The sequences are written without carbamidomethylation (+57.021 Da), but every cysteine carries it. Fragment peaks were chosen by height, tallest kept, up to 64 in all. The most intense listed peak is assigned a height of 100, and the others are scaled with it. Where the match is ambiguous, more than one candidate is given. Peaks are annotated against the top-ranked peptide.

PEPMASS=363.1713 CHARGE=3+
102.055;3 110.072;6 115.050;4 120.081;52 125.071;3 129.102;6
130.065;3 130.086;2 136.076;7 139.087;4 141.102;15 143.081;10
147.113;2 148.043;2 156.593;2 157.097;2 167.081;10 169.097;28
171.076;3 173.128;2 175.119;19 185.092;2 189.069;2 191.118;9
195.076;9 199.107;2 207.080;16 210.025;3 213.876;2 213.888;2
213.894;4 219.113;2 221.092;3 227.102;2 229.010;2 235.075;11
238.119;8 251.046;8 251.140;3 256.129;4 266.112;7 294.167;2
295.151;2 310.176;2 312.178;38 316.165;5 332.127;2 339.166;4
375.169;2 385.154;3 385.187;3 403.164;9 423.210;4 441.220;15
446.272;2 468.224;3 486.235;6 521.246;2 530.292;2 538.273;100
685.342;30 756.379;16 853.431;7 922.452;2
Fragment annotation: 175.119 is y1+ +R, 312.178 is y2+ +H, 156.593 is y2++, 441.220 is y3+ +E, 538.273 is y4+ +P, 685.342 is y5+ +F, 756.379 is y6+ +A, 853.431 is y7+ +P, 235.075 is b2+ +M[Oxidation]S, 332.127 is b3+ +P, 403.164 is b4+ +A, 294.167 is y2-H2O+, 295.151 is y2-NH3+, 423.210 is y3-H2O+, 521.246 is y4-NH3+, 922.452 is y8-H2O+, 171.076 is b2-CH4SO+, 339.166 is b4-CH4SO+, 385.154 is b4-H2O+, 486.235 is b5-CH4SO+, 207.080 is a2+, 375.169 is a4+, 141.102 is internal PA-CO, 157.097 is internal SP-CO, 167.081 is internal SP-H2O, 169.097 is internal PA, 185.092 is internal SP, 191.118 is internal AF-CO, 199.107 is internal PE-CO, 219.113 is internal AF, 227.102 is internal PE, 238.119 is internal SPA-H2O, 256.129 is internal SPA, 316.165 is internal PAF, 102.055 is immonium E, 110.072 is immonium H, 120.081 is immonium F
Putative peptide: M[Oxidation]SPAFPEHR, 99%
Modified residues: oxidation on M1
Explained intensity: 82%
Backbone bonds with an ion: 7 of 8
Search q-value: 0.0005
Observed mass: 1086.492 Da
Residues whose order the peaks leave open: M1-S2

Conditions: Species of origin: Nicotiana benthamiana. Experimental condition: material: leaf; extract: streptavidin-enriched biotinylated proteins; treatment: biotin labelling; method: Q Exactive HF, top7; pooled peak list. The digesting enzyme was trypsin. Charge deconvolution was applied to those fragments whose charge was readable.